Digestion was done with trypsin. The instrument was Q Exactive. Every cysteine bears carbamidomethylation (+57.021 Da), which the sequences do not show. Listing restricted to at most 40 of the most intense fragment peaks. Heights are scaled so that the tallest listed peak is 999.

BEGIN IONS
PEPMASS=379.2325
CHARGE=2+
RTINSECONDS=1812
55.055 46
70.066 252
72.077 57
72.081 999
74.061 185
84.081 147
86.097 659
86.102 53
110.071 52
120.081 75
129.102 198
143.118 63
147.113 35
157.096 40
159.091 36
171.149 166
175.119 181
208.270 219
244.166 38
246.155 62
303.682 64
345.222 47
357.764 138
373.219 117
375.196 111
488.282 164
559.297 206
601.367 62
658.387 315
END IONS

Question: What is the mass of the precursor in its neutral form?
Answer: 756.450 Da, from (m/z − 1.00728) × 2.

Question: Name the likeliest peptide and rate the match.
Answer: {"VGLLEAR": 0.99}

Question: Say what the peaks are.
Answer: 72.08 -> immonium V | 86.10 -> immonium L/I | 129.10 -> a2 | 157.10 -> b2 | 175.12 -> y1 | 246.16 -> y2 | 375.20 -> y3 | 488.28 -> y4 | 601.37 -> y5 | 658.39 -> y6

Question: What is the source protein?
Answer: Alcohol dehydrogenase (BW685_19330, A0A1R1J9L5, Burkholderia ubonensis), residues 110 to 116 (other genes whose proteins hold it: 2).

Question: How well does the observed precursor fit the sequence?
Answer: theoretical_mz=379.2320; error=+1.4 ppm.